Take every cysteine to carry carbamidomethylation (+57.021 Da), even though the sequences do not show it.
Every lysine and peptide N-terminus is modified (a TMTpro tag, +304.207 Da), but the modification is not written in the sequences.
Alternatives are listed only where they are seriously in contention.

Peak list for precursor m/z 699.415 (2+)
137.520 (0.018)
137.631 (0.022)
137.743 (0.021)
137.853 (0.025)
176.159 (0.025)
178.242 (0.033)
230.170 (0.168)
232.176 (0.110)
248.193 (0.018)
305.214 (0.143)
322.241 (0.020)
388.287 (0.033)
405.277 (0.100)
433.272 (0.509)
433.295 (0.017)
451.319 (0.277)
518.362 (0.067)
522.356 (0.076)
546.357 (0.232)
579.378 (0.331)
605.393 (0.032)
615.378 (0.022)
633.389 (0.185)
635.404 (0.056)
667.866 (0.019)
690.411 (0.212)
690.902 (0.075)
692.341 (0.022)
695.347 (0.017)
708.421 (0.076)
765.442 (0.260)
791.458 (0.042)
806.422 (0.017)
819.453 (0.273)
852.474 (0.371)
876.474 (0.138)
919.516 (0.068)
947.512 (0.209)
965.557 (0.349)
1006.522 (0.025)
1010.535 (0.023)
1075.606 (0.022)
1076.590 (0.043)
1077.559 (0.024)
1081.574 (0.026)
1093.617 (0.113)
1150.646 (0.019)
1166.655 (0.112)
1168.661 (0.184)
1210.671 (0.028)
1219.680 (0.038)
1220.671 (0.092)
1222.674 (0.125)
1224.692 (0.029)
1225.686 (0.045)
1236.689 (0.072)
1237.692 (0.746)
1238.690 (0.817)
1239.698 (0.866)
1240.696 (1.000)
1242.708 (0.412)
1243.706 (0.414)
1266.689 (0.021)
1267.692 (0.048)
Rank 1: QLSGEGAK
Match confidence: 99%
Elemental formula: C48[13C]14H106N12[15N]4O19; Theoretical neutral mass: 1396.8171 Da; Share of listed intensity explained: 40%; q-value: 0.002; Species: Homo sapiens; Residues whose order the peaks leave open: none
Annotation: b1 = 433.272; y6 = 852.474; y7 = 965.557; y3 = 579.378; y1 = 451.319; b5 = 819.453; y5 = 765.442; b2 = 546.357; b4 = 690.411; b7 = 947.512; b3 = 633.389; tag ion = 305.214; b6 = 876.474; a1 = 405.277; y2 = 522.356; y4 = 708.421; precursor-17^2+ = 690.902; a7 = 919.516; a2 = 518.362; a5 = 791.458; a3 = 605.393; b3-18 = 615.378

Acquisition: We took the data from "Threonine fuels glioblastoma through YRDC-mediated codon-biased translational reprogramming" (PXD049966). The material is from Homo sapiens. Experimental condition: strain: GSC456; material: glioblastoma stem cells; health: glioblastoma; fraction: 04. Peptides were produced with trypsin as the protease. Instrument: Orbitrap Fusion Lumos (fragmentation by HCD).